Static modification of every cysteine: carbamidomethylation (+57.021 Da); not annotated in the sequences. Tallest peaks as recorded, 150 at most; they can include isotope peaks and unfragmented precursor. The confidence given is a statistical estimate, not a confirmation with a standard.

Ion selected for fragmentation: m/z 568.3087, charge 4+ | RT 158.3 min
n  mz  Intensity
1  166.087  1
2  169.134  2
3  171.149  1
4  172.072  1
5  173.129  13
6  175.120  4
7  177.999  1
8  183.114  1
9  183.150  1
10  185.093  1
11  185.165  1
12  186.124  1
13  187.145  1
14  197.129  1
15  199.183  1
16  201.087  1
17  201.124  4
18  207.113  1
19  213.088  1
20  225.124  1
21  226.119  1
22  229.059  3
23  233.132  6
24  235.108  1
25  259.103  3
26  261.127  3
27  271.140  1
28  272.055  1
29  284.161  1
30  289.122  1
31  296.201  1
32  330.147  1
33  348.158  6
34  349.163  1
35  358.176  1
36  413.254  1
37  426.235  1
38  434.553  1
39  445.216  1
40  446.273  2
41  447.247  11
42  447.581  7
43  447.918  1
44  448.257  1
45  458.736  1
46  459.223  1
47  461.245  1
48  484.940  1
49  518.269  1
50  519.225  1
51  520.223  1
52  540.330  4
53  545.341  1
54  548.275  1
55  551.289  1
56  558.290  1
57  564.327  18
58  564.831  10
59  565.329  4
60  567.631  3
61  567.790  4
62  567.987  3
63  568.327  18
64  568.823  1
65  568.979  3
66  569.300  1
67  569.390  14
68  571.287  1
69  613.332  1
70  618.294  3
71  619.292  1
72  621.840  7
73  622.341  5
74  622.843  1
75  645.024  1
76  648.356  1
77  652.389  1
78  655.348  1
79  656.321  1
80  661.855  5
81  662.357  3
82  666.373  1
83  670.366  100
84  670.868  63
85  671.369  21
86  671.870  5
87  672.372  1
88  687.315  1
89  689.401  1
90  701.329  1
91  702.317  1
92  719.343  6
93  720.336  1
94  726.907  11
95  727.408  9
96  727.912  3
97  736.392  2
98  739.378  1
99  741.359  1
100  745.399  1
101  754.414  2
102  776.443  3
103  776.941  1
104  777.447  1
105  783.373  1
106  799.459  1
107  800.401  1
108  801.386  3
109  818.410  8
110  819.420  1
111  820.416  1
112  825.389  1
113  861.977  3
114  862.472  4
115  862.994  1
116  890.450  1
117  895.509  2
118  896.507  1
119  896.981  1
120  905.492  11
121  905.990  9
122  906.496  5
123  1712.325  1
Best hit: SIM(ox)ISGNVLPDATRFHINLR [99%]
Modifications: oxidation on M3
Chemical formula: C99H164N30O29S
Bonds covered: 12 of 19
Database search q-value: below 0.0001
Source protein: Galectin-9 (Lgals9, O08573)
Organism: Mus musculus
Precursor neutral mass: 2269.206 Da
Residues whose order the peaks leave open: S1-I2, G6-N7, A12-R14, H16-L19
What each peak is:
172.072 internal GN
173.129 a2
175.120 y1
183.114 b2-H2O
185.093 internal PD-CO
201.124 b2
213.088 internal PD
233.132 internal IM(ox)-CO
259.103 internal SGN
261.127 internal IM(ox)
271.140 internal GNV
284.161 b3-CH4SO
330.147 b3-H2O
348.158 b3
349.163 b3 M+1
358.176 internal SGNV
447.247 y11+++
447.581 y11+++ M+1
447.918 y11+++ M+2
448.257 y11+++ M+3
461.245 b4
484.940 y12+++
548.275 b5
564.327 y9++
564.831 y9++ M+1
565.329 y9++ M+2
613.332 y10-NH3++
621.840 y10++
622.341 y10++ M+1
622.843 y10++ M+2
652.389 y5
661.855 y11-NH3++
662.357 y11-NH3++ M+1
670.366 y11++
670.868 y11++ M+1
671.369 y11++ M+2
671.870 y11++ M+3
701.329 b7-H2O
702.317 b7-NH3
719.343 b7
726.907 y12++
727.408 y12++ M+1
727.912 y12++ M+2
736.392 b14++
754.414 b8-CH4SO
776.443 y13++
776.941 y13++ M+1
777.447 y13++ M+2
799.459 y6
800.401 b8-H2O
801.386 b8-NH3
818.410 b8
819.420 b8 M+1
820.416 b8 M+2
861.977 y15++
862.472 y15++ M+1
896.981 y16-NH3++
905.492 y16++
905.990 y16++ M+1
906.496 y16++ M+2

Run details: Origin (species): Mus musculus. Experimental condition: material: primary hepatocytes; genotype: liver-specific Cluh knockout. Peptides were produced with trypsin as the protease. Mass spectrometer Q Exactive, fragmentation HCD.